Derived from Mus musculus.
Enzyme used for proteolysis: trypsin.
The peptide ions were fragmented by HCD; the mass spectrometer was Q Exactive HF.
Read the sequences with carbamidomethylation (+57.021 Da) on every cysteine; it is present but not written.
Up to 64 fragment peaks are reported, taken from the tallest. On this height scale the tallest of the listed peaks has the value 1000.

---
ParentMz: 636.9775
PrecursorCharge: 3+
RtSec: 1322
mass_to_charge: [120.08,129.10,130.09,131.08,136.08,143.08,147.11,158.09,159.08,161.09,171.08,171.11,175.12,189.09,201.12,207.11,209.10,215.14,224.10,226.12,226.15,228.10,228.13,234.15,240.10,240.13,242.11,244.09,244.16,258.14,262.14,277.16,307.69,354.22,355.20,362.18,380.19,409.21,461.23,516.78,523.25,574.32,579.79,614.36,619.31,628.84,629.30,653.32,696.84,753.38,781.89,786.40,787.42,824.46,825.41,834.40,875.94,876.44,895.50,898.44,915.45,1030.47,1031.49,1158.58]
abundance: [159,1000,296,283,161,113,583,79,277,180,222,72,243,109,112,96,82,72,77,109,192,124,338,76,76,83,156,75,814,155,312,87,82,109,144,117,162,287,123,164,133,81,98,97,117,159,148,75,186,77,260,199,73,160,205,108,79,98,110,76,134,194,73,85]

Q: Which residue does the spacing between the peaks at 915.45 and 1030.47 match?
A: The gap comes to 115.02. The residue that fits is aspartate (D), residue mass 115.03.

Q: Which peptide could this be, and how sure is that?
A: ASTSGLSFKDEGDNKQPK [0.99]

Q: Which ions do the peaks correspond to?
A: y1 at 147.11; y2 at 244.16; y5 at 614.36; y5++ at 307.69; y7 at 786.40; y8 at 915.45; y9 at 1030.47; y10 at 1158.58; y10++ at 579.79; y11++ at 653.32; y12++ at 696.84; y13++ at 753.38; y14++ at 781.89; y15++ at 825.41; y16++ at 875.94; b2 at 159.08; y1-H2O at 129.10; y1-NH3 at 130.09; y2-H2O at 226.15; y3-H2O at 354.22; y3-NH3 at 355.20; y8-NH3 at 898.44; b3-H2O at 242.11; a2 at 131.08; internal ST-CO at 161.09; internal ST-H2O at 171.08; internal GL at 171.11; internal ST at 189.09; internal LS at 201.12; internal QP at 226.12; internal SGL-H2O at 240.13; internal SGL at 258.14; imm. F at 120.08; y16++ iso1 at 876.44
Probably co-isolated: ELHAHLLAQDK/2 at m/z 637.84, with y2 at 262.14; b3 at 380.19; y4 at 461.23; y5 at 574.32; y7 at 824.46